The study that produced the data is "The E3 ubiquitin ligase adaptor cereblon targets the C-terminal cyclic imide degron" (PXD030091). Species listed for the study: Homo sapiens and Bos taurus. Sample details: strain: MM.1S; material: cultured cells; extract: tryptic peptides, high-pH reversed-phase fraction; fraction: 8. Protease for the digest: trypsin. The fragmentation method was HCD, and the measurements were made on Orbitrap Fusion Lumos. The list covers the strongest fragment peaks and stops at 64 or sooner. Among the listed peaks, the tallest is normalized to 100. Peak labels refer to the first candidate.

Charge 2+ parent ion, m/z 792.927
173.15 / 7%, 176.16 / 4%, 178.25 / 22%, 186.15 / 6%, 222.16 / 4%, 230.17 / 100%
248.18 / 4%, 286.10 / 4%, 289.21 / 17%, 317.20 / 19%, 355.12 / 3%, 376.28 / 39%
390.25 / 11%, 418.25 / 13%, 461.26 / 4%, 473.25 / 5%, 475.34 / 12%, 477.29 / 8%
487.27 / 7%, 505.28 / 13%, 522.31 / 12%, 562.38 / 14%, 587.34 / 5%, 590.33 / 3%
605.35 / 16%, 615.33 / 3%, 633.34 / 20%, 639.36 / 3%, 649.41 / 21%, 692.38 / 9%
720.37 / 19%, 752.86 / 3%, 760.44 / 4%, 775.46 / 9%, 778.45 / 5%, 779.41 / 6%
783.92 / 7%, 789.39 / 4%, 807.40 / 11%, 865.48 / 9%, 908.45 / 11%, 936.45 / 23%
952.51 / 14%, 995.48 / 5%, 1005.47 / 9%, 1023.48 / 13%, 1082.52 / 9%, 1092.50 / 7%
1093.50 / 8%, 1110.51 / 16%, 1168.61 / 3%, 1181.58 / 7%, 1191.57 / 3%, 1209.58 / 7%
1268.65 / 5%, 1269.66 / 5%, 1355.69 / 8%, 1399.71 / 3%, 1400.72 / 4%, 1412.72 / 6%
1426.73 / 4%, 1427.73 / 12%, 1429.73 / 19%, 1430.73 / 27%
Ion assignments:
m/z 230.17: tag ion
m/z 376.28: y1
m/z 936.45: b7
m/z 649.41: y4
m/z 633.34: b4
m/z 720.37: b5
m/z 317.20: b1
m/z 289.21: a1
m/z 1110.51: b9
m/z 605.35: a4
m/z 952.51: y7
m/z 562.38: y3
m/z 418.25: b2
m/z 1023.48: b8
m/z 505.28: b3
m/z 475.34: y2
m/z 807.40: b6
m/z 908.45: a7
m/z 390.25: a2
m/z 692.38: a5
m/z 1005.47: b8-H2O
m/z 865.48: y6
m/z 1082.52: a9
m/z 477.29: a3
m/z 1093.50: b9-H2O iso1
m/z 1092.50: b9-H2O
m/z 783.92: precursor-H2O²⁺
m/z 1181.58: a10
m/z 1209.58: b10
m/z 487.27: b3-H2O
m/z 779.41: a6
m/z 995.48: a8
m/z 778.45: y5
m/z 1269.66: y10 iso1
m/z 1268.65: y10
m/z 760.44: y5-H2O
m/z 789.39: b6-H2O
m/z 615.33: b4-H2O
m/z 1191.57: b10-H2O
What it could be: {"(tmt)-STSQSSESSVK(tmt)": "99%"}
Modified residues: a TMT 6/10/11-plex tag on the N-terminus and a TMT 6/10/11-plex tag on K11
Molecular formula: C59[13C]8H115N15[15N]2O26
Explained intensity: 74%
Bonds covered: 10 of 10
Residues the ladder does not order: none